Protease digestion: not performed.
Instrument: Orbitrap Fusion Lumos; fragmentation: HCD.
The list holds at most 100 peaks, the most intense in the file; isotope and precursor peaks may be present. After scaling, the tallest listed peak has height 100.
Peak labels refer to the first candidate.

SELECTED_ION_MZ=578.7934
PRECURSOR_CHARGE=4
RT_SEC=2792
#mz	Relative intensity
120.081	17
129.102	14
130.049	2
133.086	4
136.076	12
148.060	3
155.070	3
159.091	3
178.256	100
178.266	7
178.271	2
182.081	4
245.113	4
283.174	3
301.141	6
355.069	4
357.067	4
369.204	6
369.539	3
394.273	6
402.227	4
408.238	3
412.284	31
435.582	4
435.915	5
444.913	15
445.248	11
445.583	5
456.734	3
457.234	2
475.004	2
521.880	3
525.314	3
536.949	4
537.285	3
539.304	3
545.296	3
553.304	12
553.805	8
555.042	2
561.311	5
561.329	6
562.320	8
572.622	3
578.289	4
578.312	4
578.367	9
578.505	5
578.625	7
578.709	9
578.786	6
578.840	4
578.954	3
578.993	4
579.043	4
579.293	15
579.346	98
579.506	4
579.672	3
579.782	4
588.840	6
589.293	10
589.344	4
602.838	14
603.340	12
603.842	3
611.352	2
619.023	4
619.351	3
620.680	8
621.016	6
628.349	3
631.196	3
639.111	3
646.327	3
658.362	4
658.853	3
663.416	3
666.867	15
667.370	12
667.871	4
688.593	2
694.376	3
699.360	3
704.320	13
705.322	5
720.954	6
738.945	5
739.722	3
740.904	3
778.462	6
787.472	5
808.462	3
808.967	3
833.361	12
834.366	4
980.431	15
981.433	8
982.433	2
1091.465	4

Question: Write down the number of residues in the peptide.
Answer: A total of 19 residues.

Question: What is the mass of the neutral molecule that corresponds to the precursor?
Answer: It is 2311.144 Da, since (m/z − 1.00728) × 4 gives that value.

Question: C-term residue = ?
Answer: E = glutamate.

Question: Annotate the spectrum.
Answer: 120.081 [F immonium], 130.049 [y1-H2O], 136.076 [Y immonium], 148.060 [y1], 369.204 [b9+++], 369.539 [b9+++ M+1], 402.227 [b10+++], 444.913 [b11+++], 445.248 [b11+++ M+1], 445.583 [b11+++ M+2], 536.949 [b13+++], 537.285 [b13+++ M+1], 553.304 [b9++], 553.805 [b9++ M+1], 589.293 [y5], 602.838 [b10++], 603.340 [b10++ M+1], 603.842 [b10++ M+2], 666.867 [b11++], 667.370 [b11++ M+1], 667.871 [b11++ M+2], 704.320 [y6], 705.322 [y6 M+1], 833.361 [y7], 834.366 [y7 M+1], 980.431 [y8], 981.433 [y8 M+1], 982.433 [y8 M+2], 1091.465 [y9-NH3]

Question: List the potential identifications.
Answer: {"TRRPRGFAYVQFEDVRDAE": "99%"}

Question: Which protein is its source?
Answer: Serine/arginine-rich splicing factor 10 (SRSF10, O75494), residues 47 to 65 (not unique: other genes encoding it, 1).